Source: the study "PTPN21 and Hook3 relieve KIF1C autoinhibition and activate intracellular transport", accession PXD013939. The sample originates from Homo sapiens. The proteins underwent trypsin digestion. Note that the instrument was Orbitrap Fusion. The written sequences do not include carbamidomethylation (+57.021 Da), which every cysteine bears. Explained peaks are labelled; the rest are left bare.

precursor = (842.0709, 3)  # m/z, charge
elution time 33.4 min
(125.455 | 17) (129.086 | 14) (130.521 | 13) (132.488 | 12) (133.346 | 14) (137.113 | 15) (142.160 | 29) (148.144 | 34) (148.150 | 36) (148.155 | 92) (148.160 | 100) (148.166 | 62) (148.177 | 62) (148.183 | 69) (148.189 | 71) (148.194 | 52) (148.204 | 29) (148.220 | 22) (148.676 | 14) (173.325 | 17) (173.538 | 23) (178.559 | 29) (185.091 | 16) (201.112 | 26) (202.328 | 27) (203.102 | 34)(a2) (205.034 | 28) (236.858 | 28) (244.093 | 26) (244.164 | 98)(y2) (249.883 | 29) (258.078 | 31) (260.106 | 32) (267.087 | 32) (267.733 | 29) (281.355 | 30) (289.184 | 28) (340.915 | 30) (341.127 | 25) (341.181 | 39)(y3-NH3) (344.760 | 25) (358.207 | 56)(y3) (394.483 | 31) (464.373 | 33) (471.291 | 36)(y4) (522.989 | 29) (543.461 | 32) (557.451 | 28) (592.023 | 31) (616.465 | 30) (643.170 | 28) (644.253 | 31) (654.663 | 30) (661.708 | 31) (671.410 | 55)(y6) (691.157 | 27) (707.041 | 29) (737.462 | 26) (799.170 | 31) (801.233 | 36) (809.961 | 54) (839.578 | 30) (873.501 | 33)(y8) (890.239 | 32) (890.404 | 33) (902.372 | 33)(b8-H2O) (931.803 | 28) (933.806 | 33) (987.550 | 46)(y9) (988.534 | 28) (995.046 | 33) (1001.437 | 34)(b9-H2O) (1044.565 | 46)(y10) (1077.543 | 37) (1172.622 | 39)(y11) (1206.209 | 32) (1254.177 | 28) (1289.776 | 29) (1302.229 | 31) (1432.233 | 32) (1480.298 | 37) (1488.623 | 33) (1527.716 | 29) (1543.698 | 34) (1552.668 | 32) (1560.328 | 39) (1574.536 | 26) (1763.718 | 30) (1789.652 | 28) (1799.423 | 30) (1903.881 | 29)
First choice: ETSQDAKCVVSM(ox)QGNTTSIINPK
Probability: 90%
Alternatives: none
Modified residues: oxidation on M12
Molecular formula: C102H174N30O40S2
Calculated monoisotopic mass: 2523.1945 Da
Error: -1.4 ppm
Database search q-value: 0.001
Taxon: Homo sapiens